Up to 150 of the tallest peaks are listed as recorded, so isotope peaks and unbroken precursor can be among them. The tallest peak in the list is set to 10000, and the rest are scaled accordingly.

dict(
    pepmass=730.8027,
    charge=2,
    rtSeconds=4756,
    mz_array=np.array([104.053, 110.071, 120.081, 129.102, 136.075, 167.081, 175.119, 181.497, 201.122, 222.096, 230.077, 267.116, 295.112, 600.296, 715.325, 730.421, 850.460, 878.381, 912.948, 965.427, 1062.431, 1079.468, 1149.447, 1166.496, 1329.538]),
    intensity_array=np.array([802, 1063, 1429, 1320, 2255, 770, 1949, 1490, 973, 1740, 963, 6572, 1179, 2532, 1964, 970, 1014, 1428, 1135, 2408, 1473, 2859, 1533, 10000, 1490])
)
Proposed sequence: MYSNSYDFFMR (confidence 99%)
Mods: none; Precursor error: +0.5 ppm; Cleavages seen: 8 of 10; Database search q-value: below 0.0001; Protein match: aspartate--tRNA ligase (TGME49_202530, S8F9A0); Protein positions: 683-693; Organism: Toxoplasma gondii; Neutral mass: 1459.591 Da; Residues whose order the peaks leave open: F8-M10
Matched peaks: 1166.496 = y_9, 267.116 = a_2, 1079.468 = y_8, 600.296 = y_4, 965.427 = y_7, 136.075 = Imm-Y, 715.325 = y_5, 175.119 = y_1, 1329.538 = y_10, 1062.431 = y_8-NH3, 120.081 = Imm-F, 878.381 = y_6, 295.112 = b_2, 104.053 = Imm-M

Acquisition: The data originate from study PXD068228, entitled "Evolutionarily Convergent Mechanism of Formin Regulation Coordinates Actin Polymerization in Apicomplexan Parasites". This one is from Toxoplasma gondii ME49. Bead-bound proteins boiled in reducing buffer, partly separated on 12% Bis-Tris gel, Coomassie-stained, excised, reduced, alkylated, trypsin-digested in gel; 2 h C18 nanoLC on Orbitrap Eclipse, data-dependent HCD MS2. Conditions of this sample: strain: ME49; extract: in-gel tryptic digest. Digestion: trypsin. Measurements were performed with Orbitrap Eclipse as the instrument.